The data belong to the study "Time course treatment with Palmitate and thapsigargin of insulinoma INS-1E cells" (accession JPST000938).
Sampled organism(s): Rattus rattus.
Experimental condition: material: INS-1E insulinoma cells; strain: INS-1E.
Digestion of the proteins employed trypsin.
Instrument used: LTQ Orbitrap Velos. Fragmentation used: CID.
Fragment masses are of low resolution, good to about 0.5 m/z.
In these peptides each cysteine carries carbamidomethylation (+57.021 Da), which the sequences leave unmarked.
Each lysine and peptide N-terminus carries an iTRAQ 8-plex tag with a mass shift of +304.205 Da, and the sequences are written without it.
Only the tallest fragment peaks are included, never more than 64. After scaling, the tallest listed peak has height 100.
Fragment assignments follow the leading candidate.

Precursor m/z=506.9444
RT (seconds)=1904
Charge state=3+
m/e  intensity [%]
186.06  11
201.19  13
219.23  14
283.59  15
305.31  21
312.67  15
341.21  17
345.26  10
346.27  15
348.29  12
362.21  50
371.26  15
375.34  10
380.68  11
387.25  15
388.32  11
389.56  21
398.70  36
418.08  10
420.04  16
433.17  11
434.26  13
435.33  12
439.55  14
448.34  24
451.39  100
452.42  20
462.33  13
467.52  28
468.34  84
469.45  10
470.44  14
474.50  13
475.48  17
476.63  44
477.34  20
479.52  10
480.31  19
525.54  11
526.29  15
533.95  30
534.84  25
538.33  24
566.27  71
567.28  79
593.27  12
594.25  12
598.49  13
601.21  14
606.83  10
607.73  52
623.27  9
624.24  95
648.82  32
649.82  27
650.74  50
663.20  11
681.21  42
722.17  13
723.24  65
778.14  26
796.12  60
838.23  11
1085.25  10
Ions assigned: y1 +K 451.39, y2 +D 566.27, y2++ 283.59, y3 +D 681.21, y3++ 341.21, y4 +D 796.12, y4++ 398.70, y5++ +V 448.34, y6++ +G 476.63, y7++ +V 526.29, b2 +YV 567.28, b3 +G 624.24, b4 +V 723.24, b4++ 362.21, b5 +D 838.23, b5++ 420.04, y1-H2O 433.17, y1-NH3 434.26, y3-H2O 663.20, b1 or b6-H2O++ 468.34, y1 M+1 452.42
Proposed peptide: YVGVDDDK
Certainty: 0.99
Not ruled out: none
Chemical formula: C53[13C]14H107N15[15N]2O22
Mass error: -4.8 ppm
Intensity explained: 54%
Bond coverage: 7 of 7
Neutral mass: 1517.811 Da
Residues whose order the peaks leave open: none